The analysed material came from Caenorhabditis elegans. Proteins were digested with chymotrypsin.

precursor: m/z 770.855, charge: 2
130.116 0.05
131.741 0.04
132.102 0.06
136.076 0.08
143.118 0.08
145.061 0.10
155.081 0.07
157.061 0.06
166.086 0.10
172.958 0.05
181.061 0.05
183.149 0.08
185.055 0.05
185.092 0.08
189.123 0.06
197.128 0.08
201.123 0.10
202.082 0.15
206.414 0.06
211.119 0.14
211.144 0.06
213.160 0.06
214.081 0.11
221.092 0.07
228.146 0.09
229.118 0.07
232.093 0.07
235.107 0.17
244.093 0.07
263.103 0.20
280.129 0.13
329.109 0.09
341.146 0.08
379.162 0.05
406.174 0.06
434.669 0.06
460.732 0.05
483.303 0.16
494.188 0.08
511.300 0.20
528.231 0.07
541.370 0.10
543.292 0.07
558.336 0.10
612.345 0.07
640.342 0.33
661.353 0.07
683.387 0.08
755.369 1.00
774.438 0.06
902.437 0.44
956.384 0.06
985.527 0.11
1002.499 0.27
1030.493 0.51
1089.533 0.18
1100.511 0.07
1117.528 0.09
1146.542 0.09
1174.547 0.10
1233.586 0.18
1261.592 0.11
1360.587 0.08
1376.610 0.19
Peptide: ARSPVEDFQSGSNF, confident, 99%
Chemical formula: C66H97N19O24 | Theoretical neutral mass: 1539.6954 Da | Explained intensity: 67% | Species: Caenorhabditis elegans | Observed mass: 1539.695 Da | Order not shown by the fragments: A1-R2, S3-V5
Assignments: 145.06 (int(SG)) | 166.09 (y1) | 185.09 (int(SP)) | 197.13 (int(PV)) | 201.12 (int(VE-CO)) | 202.08 (int(SN)) | 211.12 (b2-NH3) | 214.08 (int(SGS-H2O)) | 228.15 (b2) | 229.12 (int(VE)) | 232.09 (int(SGS)) | 263.10 (y2-NH3) | 280.13 (y2) | 406.17 (y4-H2O) | 483.30 (a5) | 494.19 (y5-NH3) | 511.30 (b5) | 612.35 (a6) | 640.34 (b6) | 755.37 (b7) | 902.44 (b8) | 1002.50 (a9) | 1030.49 (b9) | 1089.53 (a10) | 1100.51 (b10-NH3) | 1117.53 (b10) | 1174.55 (b11) | 1233.59 (a12) | 1261.59 (b12)